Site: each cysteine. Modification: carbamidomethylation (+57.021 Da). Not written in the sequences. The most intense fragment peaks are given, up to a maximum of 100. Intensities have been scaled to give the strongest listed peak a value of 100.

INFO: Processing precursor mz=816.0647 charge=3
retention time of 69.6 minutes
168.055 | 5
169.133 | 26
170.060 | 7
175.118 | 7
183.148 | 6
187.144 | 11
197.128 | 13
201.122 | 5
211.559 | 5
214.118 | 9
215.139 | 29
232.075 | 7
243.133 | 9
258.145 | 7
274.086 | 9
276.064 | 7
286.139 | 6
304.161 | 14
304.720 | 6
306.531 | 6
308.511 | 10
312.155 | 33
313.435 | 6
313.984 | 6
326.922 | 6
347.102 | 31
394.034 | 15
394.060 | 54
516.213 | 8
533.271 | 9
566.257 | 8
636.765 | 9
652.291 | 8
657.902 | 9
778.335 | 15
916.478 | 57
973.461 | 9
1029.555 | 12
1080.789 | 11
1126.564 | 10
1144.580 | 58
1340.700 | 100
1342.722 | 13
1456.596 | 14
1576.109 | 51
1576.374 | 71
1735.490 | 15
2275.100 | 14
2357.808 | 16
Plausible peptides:
- ACDILEGM[Oxidation]SIPVDLGNNEELIK	0.90
Explained intensity: 37% | Cleavages seen: 7 of 21 | Protein's organism: Schistosoma mansoni | Neutral mass: 2445.172 Da
Peak annotations: 1340.700 y12+ | 1144.580 y10+ | 916.478 y8+ | 312.155 int. PVD | 347.102 b3+ | 1029.555 y9+ | 187.144 y3++ | 1126.564 y10-H2O+ | 232.075 b2+ | 286.139 int. DLG

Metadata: Organism(s): Schistosoma mansoni. Experimental condition: material: esophageal fragment of adult worm; time: adult, 45 days after mouse infection. Enzyme: trypsin. Instrument used: Q Exactive HF.